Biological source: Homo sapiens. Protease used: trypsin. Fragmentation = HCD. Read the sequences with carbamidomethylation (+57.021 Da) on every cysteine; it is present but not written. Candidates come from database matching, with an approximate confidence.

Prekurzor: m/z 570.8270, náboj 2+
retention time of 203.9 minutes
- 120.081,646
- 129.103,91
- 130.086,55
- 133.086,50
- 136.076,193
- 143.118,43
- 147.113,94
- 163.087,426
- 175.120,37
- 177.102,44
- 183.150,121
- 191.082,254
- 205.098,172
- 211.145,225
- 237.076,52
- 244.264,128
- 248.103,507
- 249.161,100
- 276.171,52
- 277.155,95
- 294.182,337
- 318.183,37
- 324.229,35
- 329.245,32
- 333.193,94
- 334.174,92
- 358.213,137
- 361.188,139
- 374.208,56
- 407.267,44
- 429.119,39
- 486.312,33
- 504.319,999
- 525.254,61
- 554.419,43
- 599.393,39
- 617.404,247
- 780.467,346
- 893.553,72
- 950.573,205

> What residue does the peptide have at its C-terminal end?
K = lysine.

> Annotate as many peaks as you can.
y1 +K = 147.113, y2 +F = 294.182, y3 +L = 407.267, y4 +P = 504.319, y5 +L = 617.404, y6 +Y = 780.467, y7 +L = 893.553, y8 +G = 950.573, b1 +(carb)-F = 191.082, b2 +G = 248.103, b3 +L = 361.188, y1-H2O = 129.103, y1-NH3 = 130.086, y2-H2O = 276.171, y2-NH3 = 277.155, y4-H2O = 486.312, a1 = 163.087, a3 = 333.193, int(LP-CO) = 183.150, int(LP) = 211.145, int(LPL) = 324.229, int(GLY) = 334.174, int(PLF) = 358.213, int(YLP) = 374.208, immonium F = 120.081, immonium Y = 136.076

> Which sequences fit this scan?
1. (carb)-FGLYLPLFK, probability 99%

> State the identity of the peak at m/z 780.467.
Assignment for m/z 780.467: y6, i.e. the last 6 residues (YLPLFK), charge 1+.